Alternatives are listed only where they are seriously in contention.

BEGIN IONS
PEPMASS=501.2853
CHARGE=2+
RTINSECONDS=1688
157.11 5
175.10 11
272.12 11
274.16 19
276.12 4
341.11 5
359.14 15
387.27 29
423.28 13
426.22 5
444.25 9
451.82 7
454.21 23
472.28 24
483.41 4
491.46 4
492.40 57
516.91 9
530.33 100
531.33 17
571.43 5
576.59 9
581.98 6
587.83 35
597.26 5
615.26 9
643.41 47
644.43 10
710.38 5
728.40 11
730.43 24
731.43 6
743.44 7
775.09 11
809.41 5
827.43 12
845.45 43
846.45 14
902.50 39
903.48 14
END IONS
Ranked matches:
#1 RC[Propionamide]AQVVVR: low
Matched peaks:
y1-H2O 157.11
y1 175.10
y2 274.16
y7 2+ 423.28
y4 472.28
precursor-H2O 2+ 492.40
b4 530.33
b4 M+1 531.33
b6-H2O 710.38
b6 728.40
b7-H2O 809.41
b7 827.43
y7 845.45
y7 M+1 846.45

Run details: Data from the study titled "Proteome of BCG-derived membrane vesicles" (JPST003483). Species sampled: Mycobacterium tuberculosis variant bovis BCG. The proteomes of membrane vesicles (extracellular vesicles) from Mycobacterium bovis BCG were compared between two culture conditions: static culture in Sauton's medium, used for vaccine production, and planktonic culture in Mueller-Hinton II broth. Two samples came from each condition. The sample: strain: BCG; material: membrane vesicles; extract: SDS-PAGE in-gel tryptic digest. Proteins were proteolysed with trypsin. Measurements were performed with LTQ Orbitrap Velos Pro as the instrument. Low-resolution MS/MS; allow 0.5 m/z on fragment masses.